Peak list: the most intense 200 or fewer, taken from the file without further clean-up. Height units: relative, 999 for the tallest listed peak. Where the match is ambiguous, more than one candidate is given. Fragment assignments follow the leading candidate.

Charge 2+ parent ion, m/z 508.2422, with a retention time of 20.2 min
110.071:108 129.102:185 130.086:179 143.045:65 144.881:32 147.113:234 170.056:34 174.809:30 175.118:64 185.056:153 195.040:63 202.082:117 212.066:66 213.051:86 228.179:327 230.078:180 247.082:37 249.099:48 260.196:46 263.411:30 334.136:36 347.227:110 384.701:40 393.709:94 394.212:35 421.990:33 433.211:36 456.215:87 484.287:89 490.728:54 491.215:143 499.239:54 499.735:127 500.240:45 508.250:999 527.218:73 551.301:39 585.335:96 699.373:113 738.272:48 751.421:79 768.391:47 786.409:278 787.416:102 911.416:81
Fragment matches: y(7) (786.41); y(1) (147.11); y(1)-H2O (129.10); b(2) (230.08); y(1)-NH3 (130.09); p-NH3 2+ (499.74); a(2) (202.08); y(6) (699.37); y(3) (347.23); Imm-H (110.07); y(7) isotope (787.42); y(5) (585.34); y(7) 2+ (393.71); y(4) (484.29); b(2)-NH3 (213.05); b(2)-H2O (212.07); p-H2O 2+ (499.24); b(7)-H2O (738.27); y(2) (260.20); p-NH3 2+ isotope (500.24); y(7)-H2O 2+ (384.70); y(7) 2+ isotope (394.21)
Possible identities: {"DNSNTHSLK": "99%"}
Modifications: none | Calculated mass: 1014.4730 Da | Precursor mass error: -3.1 ppm | Intensity explained: 48% | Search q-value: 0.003 | Organism: Homo sapiens | Residues the ladder does not order: D1-N2

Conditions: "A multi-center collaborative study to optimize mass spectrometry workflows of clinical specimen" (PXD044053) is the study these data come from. Sample source (organism): Homo sapiens. Protease used: trypsin. Fragmentation mode: HCD.